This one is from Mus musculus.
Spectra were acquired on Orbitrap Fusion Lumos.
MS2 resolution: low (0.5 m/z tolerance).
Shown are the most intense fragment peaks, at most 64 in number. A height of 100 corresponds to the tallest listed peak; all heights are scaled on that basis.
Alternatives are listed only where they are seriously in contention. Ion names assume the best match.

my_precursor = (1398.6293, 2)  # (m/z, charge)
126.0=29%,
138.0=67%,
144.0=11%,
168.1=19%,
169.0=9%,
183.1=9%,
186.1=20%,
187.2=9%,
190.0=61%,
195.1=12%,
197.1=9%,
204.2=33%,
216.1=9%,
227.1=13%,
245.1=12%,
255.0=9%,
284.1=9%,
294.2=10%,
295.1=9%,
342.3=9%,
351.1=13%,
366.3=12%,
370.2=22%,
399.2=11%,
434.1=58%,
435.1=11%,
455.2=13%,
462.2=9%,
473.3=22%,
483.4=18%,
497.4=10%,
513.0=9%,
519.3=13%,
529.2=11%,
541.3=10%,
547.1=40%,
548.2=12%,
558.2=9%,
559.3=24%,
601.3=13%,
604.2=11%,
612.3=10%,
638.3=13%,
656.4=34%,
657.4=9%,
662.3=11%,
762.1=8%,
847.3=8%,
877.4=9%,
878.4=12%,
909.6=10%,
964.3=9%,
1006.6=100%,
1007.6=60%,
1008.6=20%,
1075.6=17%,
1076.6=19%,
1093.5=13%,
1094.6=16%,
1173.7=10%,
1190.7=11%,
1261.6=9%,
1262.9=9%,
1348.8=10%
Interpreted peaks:
294.2  y(2) +FK
462.2  y(4) +PA
559.3  y(5) +P
656.4  y(6) +P
909.6  y(8) +PR
1006.6  y(9) +P
1173.7  y(10) +S[+79.9663]
190.0  b(1) +[+42.0106]-M[+15.9949]
434.1  b(3) +ED
547.1  b(4) +I
662.3  b(5) +D
877.4  b(7) +QS
964.3  b(8) +S
541.3  y(5)-H2O
638.3  y(6)-H2O
1075.6  y(10)-H3PO4
1190.7  y(11)-H3PO4
1261.6  y(12)-H3PO4
1348.8  y(13)-H3PO4
1076.6  y(21)-H3PO4++
529.2  b(4)-H2O
519.3  a(4)
435.1  b(3) isotope
548.2  b(4) isotope
657.4  y(6) isotope
1007.6  y(9) isotope
First choice: [+42.0106]-M[+15.9949]EDIDQSSLVSSSADS[+79.9663]PPRPPPAFK (0.85); alternatively [+42.0106]-M[+15.9949]EDIDQSSLVSSS[+79.9663]ADSPPRPPPAFK (0.05)
Modified residues: acetylation on the N-terminus, oxidation on M1 and phosphorylation on S16
Calculated monoisotopic mass: 2795.2361 Da
Error: +2.8 ppm
Explained intensity: 51%
Taxon: Mus musculus
Observed mass: 2795.244 Da
Order not fixed by the main ion series: E2-D3, Q6-S7, L9-D15, P18-R19, P22-A23, F24-K25